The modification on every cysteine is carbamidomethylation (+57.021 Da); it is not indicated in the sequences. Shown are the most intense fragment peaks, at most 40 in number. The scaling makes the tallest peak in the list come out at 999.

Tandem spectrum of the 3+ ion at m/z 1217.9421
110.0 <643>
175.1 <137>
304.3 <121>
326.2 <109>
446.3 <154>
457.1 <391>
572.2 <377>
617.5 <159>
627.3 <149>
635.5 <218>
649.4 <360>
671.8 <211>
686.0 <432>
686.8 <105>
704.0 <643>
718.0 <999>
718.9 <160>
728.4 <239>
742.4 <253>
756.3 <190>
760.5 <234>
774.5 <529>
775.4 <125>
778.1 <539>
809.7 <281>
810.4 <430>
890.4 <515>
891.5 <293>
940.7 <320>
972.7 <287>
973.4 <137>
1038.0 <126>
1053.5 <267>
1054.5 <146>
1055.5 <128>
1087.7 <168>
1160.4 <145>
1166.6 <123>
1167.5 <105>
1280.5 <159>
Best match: RGQDDAIM[Oxidation]EQHHIAPIDMVVVNLYPFAETVAR, 99%
Chemical formula: C160H251N45O49S2
Theoretical neutral mass: 3650.7974 Da
Error: +1.9 ppm
Share of listed intensity explained: 60%
Bond coverage: 16 of 31
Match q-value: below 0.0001
Order not fixed by the main ion series: R1-D4, A6-I7, M8-Q10, P15-D17, V20-N22, P25-E28, T29-A31
Peak annotations: 175.1 y1+ | 446.3 y4+ | 890.4 y8+ | 1053.5 y9+ | 1166.6 y10+ | 457.1 b4+ | 572.2 b5+ | 756.3 b7+ | 1160.4 b10+ | 649.4 b11++ | 718.0 b12++ | 774.5 b13++ | 809.7 b14++ | 972.7 b17++ | 1038.0 b18++ | 1087.7 b19++ | 728.4 a7+ | 1280.5 b11-NH3+ or y11+ | 110.0 Imm-H | 891.5 y8+ M+1 | 1054.5 y9+ M+1 | 1167.5 y10+ M+1

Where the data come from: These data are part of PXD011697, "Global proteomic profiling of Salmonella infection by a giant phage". The origin of the sample is Salmonella phage SPN3US. Conditions of this sample: material: cells; medium: M9CA medium with glucose. Proteins were subjected to digestion with trypsin. The data come from Orbitrap Fusion Lumos. The fragment scans are low resolution (about ±0.5 m/z).